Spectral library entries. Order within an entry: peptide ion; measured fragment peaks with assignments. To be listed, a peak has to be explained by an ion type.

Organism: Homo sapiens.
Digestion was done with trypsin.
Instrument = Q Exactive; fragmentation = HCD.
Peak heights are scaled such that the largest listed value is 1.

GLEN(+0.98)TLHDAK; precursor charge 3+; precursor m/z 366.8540
129.103(0.242) <y1-H2O> / 130.087(0.137) <y1-NH3>
143.119(1.000) <a2> / 147.113(0.180) <y1>
171.114(0.125) <b2> / 187.145(0.076) <int(TL-CO)>
199.072(0.145) <int(N(+0.98)T-H2O)> / 200.140(0.047) <y2-H2O>
215.139(0.045) <int(TL)> / 217.083(0.074) <int(N(+0.98)T)>
218.151(0.413) <y2> / 227.067(0.104) <int(EN(+0.98)-H2O)>
245.078(0.081) <int(EN(+0.98))> / 251.151(0.062) <int(LH)>
253.094(0.444) <int(HD)> / 324.131(0.077) <int(HDA)>
333.178(0.222) <y3> / 342.688(0.044) <y6 2+>
400.202(0.059) <y7 2+> / 452.226(0.065) <y4-H2O>
455.719(0.159) <y8-H2O 2+> / 467.226(0.092) <int(N(+0.98)TLH)>
470.238(0.369) <y4> / 583.325(0.122) <y5>
684.370(0.115) <y6> / 799.395(0.050) <y7>
Confidence in the match: confident